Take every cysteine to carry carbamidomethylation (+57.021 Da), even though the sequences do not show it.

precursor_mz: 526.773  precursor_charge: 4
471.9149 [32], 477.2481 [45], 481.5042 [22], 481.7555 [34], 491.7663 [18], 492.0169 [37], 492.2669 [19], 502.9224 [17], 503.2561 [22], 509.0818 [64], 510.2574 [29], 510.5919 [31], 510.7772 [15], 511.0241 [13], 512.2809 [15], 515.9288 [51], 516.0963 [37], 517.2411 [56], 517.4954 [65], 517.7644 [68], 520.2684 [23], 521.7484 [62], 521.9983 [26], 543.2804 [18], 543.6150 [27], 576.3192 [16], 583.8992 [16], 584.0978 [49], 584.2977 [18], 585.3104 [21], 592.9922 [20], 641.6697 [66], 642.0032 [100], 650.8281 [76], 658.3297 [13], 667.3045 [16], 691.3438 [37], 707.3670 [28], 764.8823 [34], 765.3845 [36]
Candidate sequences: {"KKDTGDTRETPAIDVCKGL": 0.90}
PTMs: only the fixed ones | Elemental formula: C87H150N26O32S | Explained intensity: 31% | Precursor neutral mass: 2103.063 Da
Assigned peaks:
471.9149 [32] <b13 3+>, 477.2481 [45] <y4>, 481.5042 [22] <?>, 481.7555 [34] <?>, 491.7663 [18] <?>, 492.0169 [37] <?>, 492.2669 [19] <?>, 502.9224 [17] <?>, 503.2561 [22] <?>, 509.0818 [64] <?>, 510.2574 [29] <b14 3+>, 510.5919 [31] <b14 3+ isotope>, 510.7772 [15] <?>, 511.0241 [13] <?>, 512.2809 [15] <b5-H2O>, 515.9288 [51] <?>, 516.0963 [37] <?>, 517.2411 [56] <?>, 517.4954 [65] <?>, 517.7644 [68] <?>, 520.2684 [23] <?>, 521.7484 [62] <?>, 521.9983 [26] <?>, 543.2804 [18] <b15 3+>, 543.6150 [27] <b15 3+ isotope>, 576.3192 [16] <y5>, 583.8992 [16] <?>, 584.0978 [49] <?>, 584.2977 [18] <?>, 585.3104 [21] <?>, 592.9922 [20] <?>, 641.6697 [66] <?>, 642.0032 [100] <?>, 650.8281 [76] <b12 2+>, 658.3297 [13] <b18 3+>, 667.3045 [16] <?>, 691.3438 [37] <y6>, 707.3670 [28] <b13 2+>, 764.8823 [34] <b14 2+>, 765.3845 [36] <b14 2+ isotope>

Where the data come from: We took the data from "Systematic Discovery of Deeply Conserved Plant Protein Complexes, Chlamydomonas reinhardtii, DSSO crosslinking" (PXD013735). The sample analysed here came from Chlamydomonas reinhardtii. Sample details: run type: fraction series; strain: UTEX 90; material: whole-cell native extract; treatment: DSSO crosslinking (0.5 mM, 1 hour); extract: size exclusion chromatography fraction of native extract; fraction: SEC fraction 19. Peptides were produced with chymotrypsin as the protease. Instrument and fragmentation method: Orbitrap Fusion Lumos, CID.